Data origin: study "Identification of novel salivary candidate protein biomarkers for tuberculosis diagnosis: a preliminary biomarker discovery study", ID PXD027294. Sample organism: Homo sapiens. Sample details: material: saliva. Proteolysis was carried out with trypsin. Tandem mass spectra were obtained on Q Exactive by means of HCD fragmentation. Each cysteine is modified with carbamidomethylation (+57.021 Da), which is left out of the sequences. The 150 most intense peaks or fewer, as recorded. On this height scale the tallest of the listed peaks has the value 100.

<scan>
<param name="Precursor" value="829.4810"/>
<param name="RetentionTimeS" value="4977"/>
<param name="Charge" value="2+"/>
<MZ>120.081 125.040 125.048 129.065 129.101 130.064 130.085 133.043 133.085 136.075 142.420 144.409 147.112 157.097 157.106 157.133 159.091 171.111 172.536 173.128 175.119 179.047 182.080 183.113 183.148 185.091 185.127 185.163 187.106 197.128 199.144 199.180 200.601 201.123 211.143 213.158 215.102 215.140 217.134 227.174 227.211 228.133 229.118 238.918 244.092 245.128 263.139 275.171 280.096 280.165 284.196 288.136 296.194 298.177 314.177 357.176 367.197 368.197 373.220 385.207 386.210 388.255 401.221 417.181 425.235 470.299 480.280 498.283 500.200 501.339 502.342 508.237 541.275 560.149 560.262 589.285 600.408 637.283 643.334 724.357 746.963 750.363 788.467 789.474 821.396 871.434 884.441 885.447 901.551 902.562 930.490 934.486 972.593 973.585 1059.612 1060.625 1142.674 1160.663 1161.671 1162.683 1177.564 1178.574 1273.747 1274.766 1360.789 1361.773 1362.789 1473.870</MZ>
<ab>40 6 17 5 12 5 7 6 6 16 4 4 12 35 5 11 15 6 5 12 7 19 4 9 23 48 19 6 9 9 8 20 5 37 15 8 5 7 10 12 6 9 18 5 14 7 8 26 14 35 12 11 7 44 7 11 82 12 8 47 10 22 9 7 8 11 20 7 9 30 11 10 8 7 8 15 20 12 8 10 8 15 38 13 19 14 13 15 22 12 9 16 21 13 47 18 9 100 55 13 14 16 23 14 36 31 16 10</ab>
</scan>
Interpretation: SPISITSALGMVLLGAK (0.99)
Mods: none | Formula: C74H132N18O22S | Mass error: -0.6 ppm | Share of listed intensity explained: 63% | Termini: one end was not made by the enzyme
Fragment ions:
1160.663: y12
367.197: b4-H2O
1161.671: y12 M+1
185.091: b2
1059.612: y11
385.207: b4
298.177: b3
788.467: y8
201.123: y2-NH3
1360.789: y14
280.165: b3-H2O
157.097: a2
501.339: y5
275.171: y3
183.148: int(PI-CO)
1273.747: y13
901.551: y9
388.255: y4
972.593: y10
199.180: int(LL-CO)
600.408: y6
480.280: b5-H2O
185.127: int(AL)
211.143: int(PI)
1162.683: y12 M+2
789.474: y8 M+1
147.112: y1
902.562: y9 M+1
129.101: y1-H2O
227.174: int(LL)
368.197: b4-H2O M+1
284.196: int(LLG)
470.299: a5
288.136: int(GMV)
502.342: y5 M+1
157.133: int(AL-CO)
1473.870: y15
386.210: b4 M+1
1142.674: y12-H2O
197.128: int(IT-H2O)
401.221: int(LGMV)
213.158: int(VL)
215.140: int(IT)
498.283: b5
130.085: y1-NH3
171.111: int(LG)
185.163: int(VL-CO)
129.065: int(GA)